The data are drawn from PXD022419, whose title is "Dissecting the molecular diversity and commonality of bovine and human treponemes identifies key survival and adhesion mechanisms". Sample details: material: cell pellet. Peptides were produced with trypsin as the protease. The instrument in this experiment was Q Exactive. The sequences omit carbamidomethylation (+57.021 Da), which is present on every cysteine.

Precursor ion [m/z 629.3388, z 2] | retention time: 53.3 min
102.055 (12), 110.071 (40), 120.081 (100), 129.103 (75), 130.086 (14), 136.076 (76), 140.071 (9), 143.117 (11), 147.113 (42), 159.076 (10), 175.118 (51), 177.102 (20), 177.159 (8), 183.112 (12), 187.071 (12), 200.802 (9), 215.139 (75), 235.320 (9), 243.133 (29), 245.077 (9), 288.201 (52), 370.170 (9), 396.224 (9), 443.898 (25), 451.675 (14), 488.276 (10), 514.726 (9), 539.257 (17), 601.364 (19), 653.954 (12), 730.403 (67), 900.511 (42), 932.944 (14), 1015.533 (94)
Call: IEDGIELAEIR
Estimated confidence: 99%
Close rivals: nothing close
Mods: none
Calculated monoisotopic mass: 1256.6612 Da
Precursor error: +1.4 ppm
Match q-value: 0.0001
Source protein: Phosphodiester glycosidase family protein (FUT82_16935, A0A0B7GTJ0)
Location: 47-57
Peaks accounted for: {"y9": 1015.533, "a2": 215.139, "y6": 730.403, "y2": 288.201, "y1": 175.118, "y8": 900.511, "b2": 243.133, "y5": 601.364, "imm(E)": 102.055, "y4": 488.276, "int. ED": 245.077}